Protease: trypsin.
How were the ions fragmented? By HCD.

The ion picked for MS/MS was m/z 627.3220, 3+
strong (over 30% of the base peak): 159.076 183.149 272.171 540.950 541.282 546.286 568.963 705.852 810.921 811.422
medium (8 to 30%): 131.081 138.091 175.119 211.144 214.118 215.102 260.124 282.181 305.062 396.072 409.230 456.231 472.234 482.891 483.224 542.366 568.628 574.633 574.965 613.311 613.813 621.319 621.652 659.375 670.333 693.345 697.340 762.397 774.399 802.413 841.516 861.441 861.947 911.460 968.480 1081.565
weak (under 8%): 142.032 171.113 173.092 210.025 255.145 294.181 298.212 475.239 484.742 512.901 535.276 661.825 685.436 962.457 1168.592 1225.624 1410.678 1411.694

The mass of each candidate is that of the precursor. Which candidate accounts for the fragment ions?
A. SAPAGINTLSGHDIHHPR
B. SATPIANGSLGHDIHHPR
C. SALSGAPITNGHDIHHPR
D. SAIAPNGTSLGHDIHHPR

Option B, SATPIANGSLGHDIHHPR.

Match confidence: confident, 99%
Labelled peaks:
y15++ isotope	811.422
y15++	810.921
y9++	541.282
y13++	705.852
y15+++	540.950
y2	272.171
internal PI-CO	183.149
b2	159.076
y4	546.286
y3	409.230
a2	131.081
y16+++ isotope	574.965
precursor-NH3+++	621.652
y5	659.375
y6	774.399
b3	260.124
y12++	670.333
y8	968.480
y14++	762.397
y16+++	574.633
precursor-H2O+++	621.319
internal PI	211.144
y1	175.119
y11++ isotope	613.813
y7	911.460
y13-NH3++	697.340
y11++	613.311
y15-NH3++	802.413
y16++ isotope	861.947
internal PIA	282.181
y7++	456.231
y9	1081.565
y16++	861.441
y11	1225.624
internal LG	171.113
y13	1410.678
y12-NH3++	661.825
y8++	484.742
y2-NH3	255.145
y10	1168.592
internal AT	173.092